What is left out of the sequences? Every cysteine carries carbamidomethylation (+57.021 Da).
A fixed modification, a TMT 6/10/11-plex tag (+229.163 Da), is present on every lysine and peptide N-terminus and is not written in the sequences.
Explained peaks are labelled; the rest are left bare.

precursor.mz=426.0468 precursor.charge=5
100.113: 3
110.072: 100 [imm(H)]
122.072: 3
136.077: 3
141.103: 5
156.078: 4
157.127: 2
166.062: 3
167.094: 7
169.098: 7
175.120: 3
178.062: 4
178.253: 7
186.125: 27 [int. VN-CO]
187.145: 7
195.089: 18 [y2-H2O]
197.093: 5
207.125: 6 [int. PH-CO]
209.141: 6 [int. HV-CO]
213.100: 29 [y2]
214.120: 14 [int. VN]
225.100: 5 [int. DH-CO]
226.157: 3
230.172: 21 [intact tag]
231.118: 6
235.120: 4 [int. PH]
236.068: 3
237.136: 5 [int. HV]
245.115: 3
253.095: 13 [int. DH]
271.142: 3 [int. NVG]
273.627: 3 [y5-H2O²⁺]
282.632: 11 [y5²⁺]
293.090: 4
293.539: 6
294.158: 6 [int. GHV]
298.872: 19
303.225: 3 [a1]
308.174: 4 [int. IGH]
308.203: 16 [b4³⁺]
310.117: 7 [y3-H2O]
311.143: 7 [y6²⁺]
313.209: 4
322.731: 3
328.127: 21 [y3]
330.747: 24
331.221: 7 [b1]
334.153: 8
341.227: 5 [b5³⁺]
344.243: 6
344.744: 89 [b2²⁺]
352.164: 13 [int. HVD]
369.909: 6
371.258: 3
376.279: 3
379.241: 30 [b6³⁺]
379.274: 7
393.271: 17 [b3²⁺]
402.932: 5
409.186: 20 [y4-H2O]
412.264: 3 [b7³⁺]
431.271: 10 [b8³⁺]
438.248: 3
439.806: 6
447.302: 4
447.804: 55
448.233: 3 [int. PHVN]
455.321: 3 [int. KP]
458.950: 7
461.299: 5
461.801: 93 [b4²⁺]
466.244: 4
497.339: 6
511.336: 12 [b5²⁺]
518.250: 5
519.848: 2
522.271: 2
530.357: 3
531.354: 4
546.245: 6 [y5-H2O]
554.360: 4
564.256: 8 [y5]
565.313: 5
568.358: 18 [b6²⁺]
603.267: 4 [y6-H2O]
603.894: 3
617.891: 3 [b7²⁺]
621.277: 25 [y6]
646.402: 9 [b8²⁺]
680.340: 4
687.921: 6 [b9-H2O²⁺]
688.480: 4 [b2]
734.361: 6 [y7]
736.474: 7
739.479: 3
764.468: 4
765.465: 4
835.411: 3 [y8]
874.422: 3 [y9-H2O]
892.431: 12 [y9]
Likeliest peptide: TKPHVNVGTIGHVDHG (confidence 99%)
Modified residues: only the fixed ones; Chemical formula: C88[13C]8H154N26[15N]2O26; Bonds covered: 13 of 15; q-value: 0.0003; Observed mass: 2125.198 Da; Termini: one end was not made by the enzyme

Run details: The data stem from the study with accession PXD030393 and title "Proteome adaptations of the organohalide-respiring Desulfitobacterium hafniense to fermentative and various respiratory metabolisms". The sample material stems from Desulfitobacterium hafniense DCB-2. Sample conditions: strain: DCB-2; material: cells; extract: OFF-Gel peptide fraction; fraction: 10. The digesting enzyme was trypsin. The spectra come from Orbitrap Fusion Lumos, and fragmentation was by HCD.